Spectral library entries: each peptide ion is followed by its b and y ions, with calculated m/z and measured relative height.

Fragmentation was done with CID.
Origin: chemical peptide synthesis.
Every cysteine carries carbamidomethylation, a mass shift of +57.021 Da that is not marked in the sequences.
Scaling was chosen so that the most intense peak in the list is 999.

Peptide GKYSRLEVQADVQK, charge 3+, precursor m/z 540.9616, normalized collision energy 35
"186.124","30"(b2) "275.171","20"(y2)
"349.187","10"(b3) "374.240","130"(y3)
"394.219","20"(y7++) "417.727","30"(b7++)
"458.740","30"(y8++) "467.261","60"(b8++)
"489.267","40"(y4) "515.282","10"(y9++)
"531.291","60"(b9++) "560.304","80"(y5)
"566.809","40"(b10++) "593.333","30"(y10++)
"624.323","180"(b11++) "636.849","200"(y11++)
"673.857","120"(b12++) "688.362","60"(y6)
"718.381","999"(y12++) "737.886","180"(b13++)
"787.431","40"(y7) "834.447","20"(b7)
"916.473","20"(y8) "933.515","30"(b8)

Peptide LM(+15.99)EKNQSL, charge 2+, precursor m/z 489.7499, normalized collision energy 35
"219.134","158"(y2) "259.636","35"(b4++)
"261.127","193"(b2) "295.169","35"(y5++)
"316.657","18"(b5++) "347.193","35"(y3)
"359.690","70"(y6++) "380.687","88"(b6++)
"390.169","175"(b3) "424.203","999"(b7++)
"433.208","596"(y7++) "461.235","53"(y4)
"518.264","53"(b4) "589.330","158"(y5)
"632.307","70"(b5) "718.373","911"(y6)
"760.366","245"(b6) "847.398","88"(b7)
"865.408","70"(y7)

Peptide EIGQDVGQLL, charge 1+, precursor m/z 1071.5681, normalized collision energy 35
"373.245","11"(y3) "529.334","106"(y5)
"543.241","32"(b5) "642.309","213"(b6)
"644.361","64"(y6) "699.331","53"(b7)
"772.420","21"(y7) "827.389","436"(b8)
"829.441","234"(y8) "940.473","999"(b9)
"942.525","11"(y9)